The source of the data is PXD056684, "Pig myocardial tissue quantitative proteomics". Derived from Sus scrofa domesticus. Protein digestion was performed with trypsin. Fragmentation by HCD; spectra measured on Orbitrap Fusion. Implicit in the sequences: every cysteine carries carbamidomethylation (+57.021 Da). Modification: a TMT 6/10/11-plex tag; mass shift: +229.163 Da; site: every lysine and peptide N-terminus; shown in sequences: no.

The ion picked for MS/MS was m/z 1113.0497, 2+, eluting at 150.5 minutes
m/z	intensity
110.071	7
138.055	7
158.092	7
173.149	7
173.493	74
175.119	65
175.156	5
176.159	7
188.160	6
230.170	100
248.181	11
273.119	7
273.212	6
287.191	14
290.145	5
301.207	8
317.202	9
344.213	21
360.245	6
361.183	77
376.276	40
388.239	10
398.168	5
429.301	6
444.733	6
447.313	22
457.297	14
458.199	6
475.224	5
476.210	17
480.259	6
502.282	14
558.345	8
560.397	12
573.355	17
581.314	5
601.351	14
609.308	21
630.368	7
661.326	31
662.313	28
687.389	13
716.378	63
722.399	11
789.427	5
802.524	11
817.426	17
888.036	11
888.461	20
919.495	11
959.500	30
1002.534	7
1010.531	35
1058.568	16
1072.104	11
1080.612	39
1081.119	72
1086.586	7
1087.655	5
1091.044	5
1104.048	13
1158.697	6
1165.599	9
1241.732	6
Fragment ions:
| m/z | ion |
|---|---|
| 158.092 | y1-NH3 |
| 175.119 | y1 |
| 230.170 | whole tag |
| 273.119 | y2-NH3 |
| 287.191 | b1 |
| 290.145 | y2 |
| 360.245 | a2 |
| 361.183 | y3 |
| 388.239 | b2 |
| 458.199 | y4-H2O |
| 476.210 | y4 |
| 502.282 | b4 |
| 573.355 | a5 |
| 601.351 | b5 |
| 662.313 | y6 |
| 716.378 | b6 |
| 789.427 | a7 |
| 817.426 | b7 |
| 888.461 | b8 |
| 959.500 | b9 |
| 1058.568 | b10 |
| 1104.048 | parent-H2O^2 |
Possible sequences:
1) GTGGVDTAAVGSVFDVSN[+0.9840]ADR (confidence 80%)
2) GTGGVDTAAVGSVFDVSNADR picked at isotope +1 (confidence 15%)
A deamidated peptide is hard to tell from a heavier isotope of the unmodified one.